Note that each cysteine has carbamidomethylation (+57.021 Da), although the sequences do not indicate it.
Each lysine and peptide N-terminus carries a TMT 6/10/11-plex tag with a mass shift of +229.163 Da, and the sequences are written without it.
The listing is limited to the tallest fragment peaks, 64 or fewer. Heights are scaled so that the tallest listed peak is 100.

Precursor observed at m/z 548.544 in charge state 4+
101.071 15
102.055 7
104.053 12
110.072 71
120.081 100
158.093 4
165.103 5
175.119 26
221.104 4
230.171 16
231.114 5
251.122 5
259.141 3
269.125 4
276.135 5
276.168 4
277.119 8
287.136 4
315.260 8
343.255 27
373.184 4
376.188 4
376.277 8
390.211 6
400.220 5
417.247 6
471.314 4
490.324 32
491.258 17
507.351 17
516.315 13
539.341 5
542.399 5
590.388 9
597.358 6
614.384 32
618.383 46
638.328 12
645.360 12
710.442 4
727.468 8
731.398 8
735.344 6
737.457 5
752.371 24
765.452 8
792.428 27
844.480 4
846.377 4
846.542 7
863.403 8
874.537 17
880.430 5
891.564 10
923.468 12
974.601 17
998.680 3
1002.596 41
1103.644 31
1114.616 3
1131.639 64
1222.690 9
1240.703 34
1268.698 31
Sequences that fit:
* RLDLFQEHMFEVLER 99%
Formula: C96[13C]4H156N25[15N]O27S | Bonds covered: 11 of 14 | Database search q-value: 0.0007 | Protein's organism: Homo sapiens | Measured neutral mass: 2190.147 Da
Peak annotations: {"Q immonium": 101.07, "E immonium": 102.06, "M immonium": 104.05, "H immonium": 110.07, "F immonium": 120.08, "y1-NH3": 158.09, "y1": 175.12, "intact tag": 230.17, "internal-FQ": 276.14, "internal-FE": 277.12, "y2-NH3": 287.14, "internal-DLF": 376.19, "y3-NH3": 400.22, "y3": 417.25, "y4": 516.32, "b3-NH3": 597.36, "b3": 614.38, "y5": 645.36, "b4-NH3": 710.44, "b4": 727.47, "y6": 792.43, "a5": 846.54, "b5": 874.54, "y7": 923.47, "a6": 974.60, "b6": 1002.60, "a7": 1103.64, "b7-NH3": 1114.62, "b7": 1131.64, "a8": 1240.70, "b8": 1268.70}

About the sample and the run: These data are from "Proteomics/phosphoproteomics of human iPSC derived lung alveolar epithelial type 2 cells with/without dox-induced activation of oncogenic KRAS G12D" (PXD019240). The biological material was derived from Homo sapiens. Sample conditions: strain: iPSC line with NKX2-1 GFP and SFTPC tdTomato reporters; material: iPSC-derived alveolar epithelial type 2 cells; genotype: doxycycline-inducible KRAS G12D in AAVS1; extract: whole proteome; tmt mix: doxycycline vs vehicle. Enzymatic digestion was performed using trypsin. Analysis was carried out on Q Exactive HF-X. Where isotope peaks gave a fragment's charge, it was converted to its singly charged m/z.